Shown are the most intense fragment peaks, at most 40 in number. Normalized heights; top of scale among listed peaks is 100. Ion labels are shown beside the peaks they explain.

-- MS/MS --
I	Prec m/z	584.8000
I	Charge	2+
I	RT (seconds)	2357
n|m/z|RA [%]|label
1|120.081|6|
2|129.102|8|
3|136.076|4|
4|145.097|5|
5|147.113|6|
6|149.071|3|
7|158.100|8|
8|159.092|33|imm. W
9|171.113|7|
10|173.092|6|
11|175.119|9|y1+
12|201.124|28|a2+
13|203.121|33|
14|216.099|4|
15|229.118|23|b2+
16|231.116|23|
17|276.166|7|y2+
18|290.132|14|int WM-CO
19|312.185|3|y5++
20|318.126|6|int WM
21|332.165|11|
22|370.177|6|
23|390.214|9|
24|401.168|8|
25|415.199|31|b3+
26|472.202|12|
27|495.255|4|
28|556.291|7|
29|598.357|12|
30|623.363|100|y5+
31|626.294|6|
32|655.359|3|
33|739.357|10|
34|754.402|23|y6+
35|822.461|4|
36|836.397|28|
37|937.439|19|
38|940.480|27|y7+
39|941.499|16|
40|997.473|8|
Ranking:
- VEWMPIHTR (0.99)
Chemical formula: C53H81N15O13S
Mass error: -0.4 ppm
Share of listed intensity explained: 52%
Cleavages seen: 5 of 8
From protein: Solute carrier family 22 member 6 (SLC22A6, Q4U2R8)
Taxon: Homo sapiens
Observed mass: 1167.585 Da

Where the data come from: The sample under study is from Homo sapiens. Fragmented by HCD.